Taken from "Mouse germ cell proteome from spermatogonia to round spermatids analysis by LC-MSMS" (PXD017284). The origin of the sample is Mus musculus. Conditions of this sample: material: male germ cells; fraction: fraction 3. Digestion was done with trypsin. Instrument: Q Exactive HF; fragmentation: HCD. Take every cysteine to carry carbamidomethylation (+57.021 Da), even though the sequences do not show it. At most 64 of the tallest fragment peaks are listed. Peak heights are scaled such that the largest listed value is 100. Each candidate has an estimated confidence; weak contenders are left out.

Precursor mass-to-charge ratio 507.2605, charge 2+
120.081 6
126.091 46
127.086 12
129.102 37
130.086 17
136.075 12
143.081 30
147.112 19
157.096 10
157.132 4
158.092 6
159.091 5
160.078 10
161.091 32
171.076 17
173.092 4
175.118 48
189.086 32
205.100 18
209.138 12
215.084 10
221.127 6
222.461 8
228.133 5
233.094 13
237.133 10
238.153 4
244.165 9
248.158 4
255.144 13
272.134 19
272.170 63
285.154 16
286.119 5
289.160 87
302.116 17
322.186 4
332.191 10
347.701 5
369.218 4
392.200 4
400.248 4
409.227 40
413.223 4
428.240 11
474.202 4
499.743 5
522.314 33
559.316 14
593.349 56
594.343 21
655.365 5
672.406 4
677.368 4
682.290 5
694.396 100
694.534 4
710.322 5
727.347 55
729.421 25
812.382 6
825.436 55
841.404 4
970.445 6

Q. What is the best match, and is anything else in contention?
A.
1. STMTALHPR (near certain, 99%)

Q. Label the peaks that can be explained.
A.
y1-NH3 158.09
a2 161.09
b2-H2O 171.08
int(TA) 173.09
y1 175.12
b2 189.09
int(TM-CO) 205.10
int(TM-H2O) 215.08
int(TM) 233.09
y2-NH3 255.14
y2 272.17
b3-H2O 302.12
int(ALH) 322.19
y6 2+ 347.70
y3-NH3 392.20
y3 409.23
y7 2+ 413.22
b5-H2O 474.20
y4 522.31
y5 593.35
y6-NH3 677.37
y6 694.40
y7 825.44

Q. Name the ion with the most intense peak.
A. mz=694.396; ion=y6; description=the last 6 residues (TALHPR), charge 1+